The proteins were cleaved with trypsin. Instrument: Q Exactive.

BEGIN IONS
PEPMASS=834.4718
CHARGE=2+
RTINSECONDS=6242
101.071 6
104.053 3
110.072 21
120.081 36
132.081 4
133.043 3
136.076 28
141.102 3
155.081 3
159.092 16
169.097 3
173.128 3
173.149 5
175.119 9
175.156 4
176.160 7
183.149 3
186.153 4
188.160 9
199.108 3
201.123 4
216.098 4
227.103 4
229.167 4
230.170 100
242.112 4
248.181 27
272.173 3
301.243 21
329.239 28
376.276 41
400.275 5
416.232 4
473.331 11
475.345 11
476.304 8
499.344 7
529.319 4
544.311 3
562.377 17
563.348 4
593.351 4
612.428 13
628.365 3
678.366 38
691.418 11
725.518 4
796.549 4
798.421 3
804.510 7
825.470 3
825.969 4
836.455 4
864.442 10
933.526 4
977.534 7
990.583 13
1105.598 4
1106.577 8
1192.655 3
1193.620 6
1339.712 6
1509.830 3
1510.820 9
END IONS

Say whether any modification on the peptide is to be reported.
Yes, it carries a TMT 6/10/11-plex tag on the N-terminus and a TMT 6/10/11-plex tag on K10.

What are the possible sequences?
[TMT6plex]-VFSDWLESVK[TMT6plex]
Match probability: 0.99

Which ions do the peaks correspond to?
mz,ion
120.081,immonium F
159.092,immonium W
230.170,tag ion
301.243,a1
329.239,b1
376.276,y1
475.345,y2
476.304,b2
544.311,y7-H2O++
562.377,y3
563.348,b3
678.366,b4
691.418,y4
804.510,y5
825.470,precursor-H2O++
825.969,precursor-NH3++
836.455,a5
864.442,b5
977.534,b6
990.583,y6
1105.598,y7
1106.577,b7
1192.655,y8
1193.620,b8
1339.712,y9

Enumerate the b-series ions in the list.
b1, b2, b3, b4, b5, b6, b7 and b8.

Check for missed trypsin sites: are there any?
No, none.

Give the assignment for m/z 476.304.
m/z 476.304 is labelled b2, which refers to the first 2 residues (VF), charge 1+.

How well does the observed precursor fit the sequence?
The computed m/z is 834.4741; the error is therefore -2.7 ppm.